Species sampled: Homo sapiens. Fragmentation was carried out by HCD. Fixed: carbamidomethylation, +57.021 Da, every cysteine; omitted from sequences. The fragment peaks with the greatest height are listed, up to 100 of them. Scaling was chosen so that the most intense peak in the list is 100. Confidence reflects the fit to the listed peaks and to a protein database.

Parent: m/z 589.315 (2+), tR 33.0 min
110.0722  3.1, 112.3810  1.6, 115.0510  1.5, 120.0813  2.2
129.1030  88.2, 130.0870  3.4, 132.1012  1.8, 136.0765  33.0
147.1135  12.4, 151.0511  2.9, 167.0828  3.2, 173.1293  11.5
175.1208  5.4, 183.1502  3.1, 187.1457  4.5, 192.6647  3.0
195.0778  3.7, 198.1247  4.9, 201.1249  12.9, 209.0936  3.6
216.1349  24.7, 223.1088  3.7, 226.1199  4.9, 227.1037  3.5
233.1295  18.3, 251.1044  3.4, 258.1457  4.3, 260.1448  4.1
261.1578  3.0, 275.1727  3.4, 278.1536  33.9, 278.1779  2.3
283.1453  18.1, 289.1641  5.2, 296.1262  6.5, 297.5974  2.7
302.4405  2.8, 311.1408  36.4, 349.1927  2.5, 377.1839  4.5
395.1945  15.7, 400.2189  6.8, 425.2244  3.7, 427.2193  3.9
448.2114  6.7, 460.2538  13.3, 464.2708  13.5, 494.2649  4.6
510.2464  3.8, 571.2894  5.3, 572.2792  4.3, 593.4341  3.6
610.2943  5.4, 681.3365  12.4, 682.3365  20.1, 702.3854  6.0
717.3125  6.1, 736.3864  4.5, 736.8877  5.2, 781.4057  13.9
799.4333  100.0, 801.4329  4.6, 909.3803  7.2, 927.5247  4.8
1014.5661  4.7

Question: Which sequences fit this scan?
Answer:
  YSKPIQ[Deamidated]GQQK (strong, 95%)

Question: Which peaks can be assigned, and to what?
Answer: y1 = 147.1135, y2 = 275.1727, y4 = 460.2538, y6 = 702.3854, y7 = 799.4333, y7 2+ = 400.2189, y8 = 927.5247, y8 2+ = 464.2708, y9 = 1014.5661, b2 = 251.1044, y1-H2O = 129.1030, y1-NH3 = 130.0870, y2-NH3 = 258.1457, y5-NH3 = 572.2792, a2 = 223.1088, Y immonium = 136.0765

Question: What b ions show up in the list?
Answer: b2.

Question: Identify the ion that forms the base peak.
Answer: Peak m/z 799.4333 -> y7: the last 7 residues (PIQGQQK), charge 1+.

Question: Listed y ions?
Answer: y1, y2, y4, y6, y7, y8 and y9.